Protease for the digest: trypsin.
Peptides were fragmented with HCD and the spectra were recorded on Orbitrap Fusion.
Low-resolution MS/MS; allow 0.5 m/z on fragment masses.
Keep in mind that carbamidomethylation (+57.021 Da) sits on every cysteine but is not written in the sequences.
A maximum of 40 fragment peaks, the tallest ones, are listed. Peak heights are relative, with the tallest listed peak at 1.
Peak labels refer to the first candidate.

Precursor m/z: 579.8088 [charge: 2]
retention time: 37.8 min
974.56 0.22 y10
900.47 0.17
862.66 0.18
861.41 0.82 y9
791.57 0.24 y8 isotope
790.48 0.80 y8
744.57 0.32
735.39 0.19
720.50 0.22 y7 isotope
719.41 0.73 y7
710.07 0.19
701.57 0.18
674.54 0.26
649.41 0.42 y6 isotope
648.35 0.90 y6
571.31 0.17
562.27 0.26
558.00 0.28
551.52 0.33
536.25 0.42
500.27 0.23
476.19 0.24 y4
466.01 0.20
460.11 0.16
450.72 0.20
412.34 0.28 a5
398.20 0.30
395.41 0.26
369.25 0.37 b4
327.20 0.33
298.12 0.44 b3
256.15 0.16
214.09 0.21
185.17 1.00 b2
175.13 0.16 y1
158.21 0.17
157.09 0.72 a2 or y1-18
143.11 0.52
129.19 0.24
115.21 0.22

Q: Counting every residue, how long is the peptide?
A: A total of 12 residues.

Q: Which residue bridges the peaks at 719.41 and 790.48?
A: It works out to 71.07, which fits alanine (A) (residue mass 71.04).

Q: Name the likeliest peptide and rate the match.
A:
* ALLAAAGDATER - 99%

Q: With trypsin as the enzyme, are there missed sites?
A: None.